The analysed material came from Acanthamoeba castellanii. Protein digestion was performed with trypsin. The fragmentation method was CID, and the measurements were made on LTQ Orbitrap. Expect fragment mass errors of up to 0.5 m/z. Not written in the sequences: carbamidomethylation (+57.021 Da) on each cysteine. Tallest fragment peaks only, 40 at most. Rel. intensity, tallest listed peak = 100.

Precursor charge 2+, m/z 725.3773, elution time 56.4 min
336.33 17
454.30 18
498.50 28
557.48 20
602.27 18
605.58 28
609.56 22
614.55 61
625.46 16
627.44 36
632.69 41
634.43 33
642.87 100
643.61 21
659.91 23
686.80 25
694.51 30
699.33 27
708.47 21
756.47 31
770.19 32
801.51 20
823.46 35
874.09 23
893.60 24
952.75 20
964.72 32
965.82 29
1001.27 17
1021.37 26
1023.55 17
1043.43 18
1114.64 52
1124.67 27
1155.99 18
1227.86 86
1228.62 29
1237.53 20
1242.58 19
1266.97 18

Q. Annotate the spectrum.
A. y3 336.33, y7 694.51, y8 823.46, y9 952.75, y10 1023.55, y11 1124.67, y12 1237.53, b5 498.50, b6 627.44, b7 756.47, b10 1043.43, b11 1114.64, b12 1227.86, b6-18 609.56

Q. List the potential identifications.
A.
- IVLTAEETEGALGF: 99%

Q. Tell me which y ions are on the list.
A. y3, y7, y8, y9, y10, y11 and y12.